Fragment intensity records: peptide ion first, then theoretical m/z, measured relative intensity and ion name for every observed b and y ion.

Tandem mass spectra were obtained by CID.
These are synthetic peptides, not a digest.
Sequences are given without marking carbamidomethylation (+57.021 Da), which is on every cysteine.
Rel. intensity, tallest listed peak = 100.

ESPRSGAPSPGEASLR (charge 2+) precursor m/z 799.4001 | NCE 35
-----
446.272/13 "y4"
470.236/3 "b4"
512.246/2 "b11^2"
557.268/2 "b5"
614.289/2 "b6"
632.336/1 "y6"
642.836/2 "y13^2"
685.326/8 "b7"
691.363/12 "y14^2"
712.344/3 "b15^2"
729.389/7 "y7"
734.879/100 "y15^2"
782.379/10 "b8"
816.421/1 "y8"
869.411/5 "b9"
913.474/20 "y9"
984.511/3 "y10"
1023.485/3 "b11"
1041.532/7 "y11"
1128.564/11 "y12"
1152.528/13 "b12"
1223.565/2 "b13"
1310.597/2 "b14"
1423.681/5 "b15"
-----

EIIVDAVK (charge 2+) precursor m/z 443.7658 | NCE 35
-----
147.113/8 "y1"
243.134/6 "b2"
246.181/5 "y2"
317.218/17 "y3"
322.703/44 "y6^2"
356.218/1 "b3"
432.245/100 "y4"
531.314/69 "y5"
644.398/29 "y6"
-----

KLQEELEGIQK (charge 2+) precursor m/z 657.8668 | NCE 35
-----
242.186/16 "b2"
275.171/19 "y2"
370.245/13 "b3"
371.211/6 "b6^2"
388.255/5 "y3"
435.732/2 "b7^2"
445.277/89 "y4"
464.243/7 "b8^2"
499.287/11 "b4"
520.785/2 "b9^2"
537.277/7 "y9^2"
574.320/35 "y5"
584.814/3 "b10^2"
593.819/9 "y10^2"
628.330/16 "b5"
687.404/45 "y6"
741.414/25 "b6"
816.446/53 "y7"
870.457/61 "b7"
927.478/53 "b8"
945.489/75 "y8"
1040.562/85 "b9"
1073.547/84 "y9"
1168.621/51 "b10"
1186.631/100 "y10"
-----

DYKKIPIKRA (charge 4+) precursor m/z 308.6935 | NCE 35
-----
195.467/5 "y5^3"
233.162/5 "y6^3"
244.171/2 "y4^2"
246.156/7 "y2"
275.860/11 "y7^3"
279.098/2 "b2"
286.841/9 "b7^3"
292.698/100 "y5^2"
318.559/9 "y8^3"
324.689/7 "b5^2"
349.240/20 "y6^2"
373.216/77 "b6^2"
374.251/25 "y3"
381.573/14 "b9^3"
413.287/7 "y7^2"
477.335/5 "y8^2"
487.335/5 "y4"
-----

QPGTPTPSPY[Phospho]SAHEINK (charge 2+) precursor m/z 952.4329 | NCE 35
-----
374.240/13 "y3"
384.188/2 "b4"
503.282/10 "y4"
521.224/4 "y8^2"
569.750/9 "y9^2"
582.288/4 "b6"
613.266/4 "y10^2"
640.341/18 "y5"
661.792/8 "y11^2"
679.341/5 "b7"
711.378/6 "y6"
712.316/6 "y12^2"
760.843/55 "y13^2"
766.373/5 "b8"
798.410/4 "y7"
811.367/11 "y14^2"
839.877/100 "y15^2"
863.426/2 "b9"
879.380/10 "b16^2"
888.404/54 "y16^2"
1138.493/31 "y9"
1193.487/1 "b11"
1225.525/10 "y10"
1264.525/3 "b12"
1322.578/93 "y11"
1401.583/3 "b13"
1423.625/2 "y12"
1520.678/24 "y13"
1643.710/3 "b15"
1678.747/4 "y15"
-----

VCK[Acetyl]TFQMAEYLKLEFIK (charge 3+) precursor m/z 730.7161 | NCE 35
-----
260.106/5 "b2"
339.668/3 "b5^2"
407.265/2 "y3"
430.212/4 "b3"
527.321/2 "y8^2"
531.260/2 "b4"
536.308/1 "y4"
591.842/1 "y9^2"
627.361/2 "y10^2"
649.392/4 "y5"
650.789/2 "b10^2"
678.328/1 "b5"
692.881/3 "y11^2"
756.910/5 "y12^2"
777.487/3 "y6"
806.387/1 "b6"
830.444/18 "y13^2"
880.968/49 "y14^2"
890.571/2 "y7"
892.442/1 "b14^2"
966.021/100 "y15^2"
1046.036/8 "y16^2"
1053.634/2 "y8"
1137.507/1 "b9"
1182.677/1 "y9"
1253.714/1 "y10"
-----

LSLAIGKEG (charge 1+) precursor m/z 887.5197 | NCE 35
-----
314.207/1 "b3"
333.177/4 "y3"
385.245/17 "b4"
390.198/19 "y4"
498.329/15 "b5"
503.282/16 "y5"
555.350/6 "b6"
574.320/12 "y6"
683.445/22 "b7"
687.404/9 "y7"
774.436/4 "y8"
812.488/100 "b8"
-----

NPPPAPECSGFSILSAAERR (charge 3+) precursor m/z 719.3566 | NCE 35
-----
840.412/18 "y15^2"
875.931/3 "y16^2"
924.457/41 "y17^2"
972.983/100 "y18^2"
-----

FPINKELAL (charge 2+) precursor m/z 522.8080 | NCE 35
-----
203.139/8 "y2"
245.128/10 "b2"
358.213/5 "b3"
365.200/1 "b6^2"
400.747/9 "y7^2"
421.742/6 "b7^2"
449.274/100 "y8^2"
457.261/38 "b8^2"
472.255/2 "b4"
573.361/5 "y5"
600.350/4 "b5"
687.404/26 "y6"
729.393/5 "b6"
800.488/34 "y7"
842.477/18 "b7"
897.540/7 "y8"
913.514/16 "b8"
-----

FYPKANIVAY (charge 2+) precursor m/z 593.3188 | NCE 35
-----
182.081/8 "y1"
253.118/23 "y2"
311.139/34 "b2"
352.187/4 "y3"
417.729/1 "b7^2"
438.253/31 "y8^2"
467.263/21 "b8^2"
502.782/69 "b9^2"
519.785/2 "y9^2"
607.324/1 "b5"
721.367/2 "b6"
778.446/1 "y7"
834.451/12 "b7"
875.499/100 "y8"
933.519/43 "b8"
1004.556/21 "b9"
-----

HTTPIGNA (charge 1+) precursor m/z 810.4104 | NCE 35
-----
340.162/4 "b3"
374.203/3 "y4"
471.256/100 "y5"
550.298/13 "b5"
572.304/66 "y6"
607.320/8 "b6"
673.352/6 "y7"
721.363/23 "b7"
-----

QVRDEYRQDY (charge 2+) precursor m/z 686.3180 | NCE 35
-----
384.235/3 "b3"
474.238/5 "b7^2"
499.262/10 "b4"
538.268/6 "b8^2"
572.755/2 "y8^2"
581.268/3 "y4"
595.781/100 "b9^2"
628.305/15 "b5"
744.331/18 "y5"
791.368/2 "b6"
873.374/10 "y6"
988.401/3 "y7"
-----